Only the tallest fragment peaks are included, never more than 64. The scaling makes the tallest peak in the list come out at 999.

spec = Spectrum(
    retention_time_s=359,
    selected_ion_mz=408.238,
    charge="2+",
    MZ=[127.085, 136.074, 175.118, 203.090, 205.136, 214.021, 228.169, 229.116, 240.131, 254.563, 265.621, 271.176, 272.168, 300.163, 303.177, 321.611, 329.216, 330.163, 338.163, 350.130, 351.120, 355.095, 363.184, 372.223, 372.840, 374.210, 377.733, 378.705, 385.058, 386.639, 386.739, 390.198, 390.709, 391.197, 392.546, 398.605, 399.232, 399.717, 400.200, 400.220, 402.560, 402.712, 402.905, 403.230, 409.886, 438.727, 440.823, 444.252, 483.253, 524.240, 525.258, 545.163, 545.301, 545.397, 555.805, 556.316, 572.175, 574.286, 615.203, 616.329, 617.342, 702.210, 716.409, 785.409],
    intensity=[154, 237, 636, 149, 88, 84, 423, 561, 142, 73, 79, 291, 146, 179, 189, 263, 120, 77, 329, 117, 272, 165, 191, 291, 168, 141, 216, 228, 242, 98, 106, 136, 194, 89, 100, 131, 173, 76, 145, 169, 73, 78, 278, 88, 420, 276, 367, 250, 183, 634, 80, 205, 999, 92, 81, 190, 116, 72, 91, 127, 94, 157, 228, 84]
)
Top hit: VK(carb)TTAPR, moderate; alternatively (carb)-VKTTAPR, very low
These differ only in where the modification sits.
Observed mass: 814.461 Da
Interpreted peaks (top candidate):
175.12,y1
272.17,y2
444.25,y4
545.30,y5
716.41,y6
271.18,b2
372.22,b3
399.23,p-H2O++

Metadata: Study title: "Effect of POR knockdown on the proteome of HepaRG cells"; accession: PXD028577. The sample was sourced from Homo sapiens. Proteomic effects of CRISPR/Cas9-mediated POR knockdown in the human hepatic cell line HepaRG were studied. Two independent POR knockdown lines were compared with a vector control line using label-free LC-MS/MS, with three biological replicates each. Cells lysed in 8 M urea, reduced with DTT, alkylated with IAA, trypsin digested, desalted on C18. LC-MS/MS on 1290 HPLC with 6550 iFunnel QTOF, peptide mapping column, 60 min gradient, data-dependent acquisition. Sample conditions: strain: HepaRG; material: differentiated HepaRG cells. The protease used was trypsin. The mass spectrometer used for acquisition was 6550 iFunnel Q-TOF LC/MS.